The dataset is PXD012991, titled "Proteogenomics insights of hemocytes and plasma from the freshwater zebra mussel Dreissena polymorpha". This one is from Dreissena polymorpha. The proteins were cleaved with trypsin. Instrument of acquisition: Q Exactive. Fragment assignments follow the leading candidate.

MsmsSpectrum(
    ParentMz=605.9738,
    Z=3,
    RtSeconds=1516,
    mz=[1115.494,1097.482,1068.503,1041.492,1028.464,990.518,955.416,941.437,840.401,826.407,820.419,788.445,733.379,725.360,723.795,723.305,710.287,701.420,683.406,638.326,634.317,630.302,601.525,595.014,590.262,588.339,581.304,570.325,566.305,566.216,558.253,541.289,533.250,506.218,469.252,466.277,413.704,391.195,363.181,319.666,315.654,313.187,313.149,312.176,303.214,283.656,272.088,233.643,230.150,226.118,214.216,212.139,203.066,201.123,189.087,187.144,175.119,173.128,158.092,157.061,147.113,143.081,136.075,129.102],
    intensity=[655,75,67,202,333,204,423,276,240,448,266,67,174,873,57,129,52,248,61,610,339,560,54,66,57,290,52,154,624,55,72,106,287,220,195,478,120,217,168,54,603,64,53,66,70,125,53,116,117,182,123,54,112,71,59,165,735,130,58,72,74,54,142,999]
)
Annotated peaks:
136.075	immonium Y
158.092	y(1)-NH3
173.128	int SI-CO
175.119	y(1)
189.087	int TS
201.123	int SI
203.066	int SD
212.139	b(2)-H2O
230.150	b(2)
233.643	y(3)^2
303.214	y(2)
319.666	y(5)^2
363.181	y(6)^2
413.704	y(7)^2
466.277	y(3)
506.218	y(9)-NH3^2
558.253	y(10)^2
570.325	b(6)-H2O
581.304	y(4)
588.339	b(6)
638.326	y(5)
683.406	b(7)-H2O
701.420	b(7)
725.360	y(6)
788.445	b(8)
826.407	y(7)
941.437	y(8)
990.518	b(10)
1028.464	y(9)
1097.482	y(10)-H2O
1115.494	y(10)
Putative peptide: KTLGTSISSDTSGDYKR (confidence 99%)
Elemental formula: C75H126N22O30 | Theoretical neutral mass: 1814.9010 Da | Explained intensity: 51%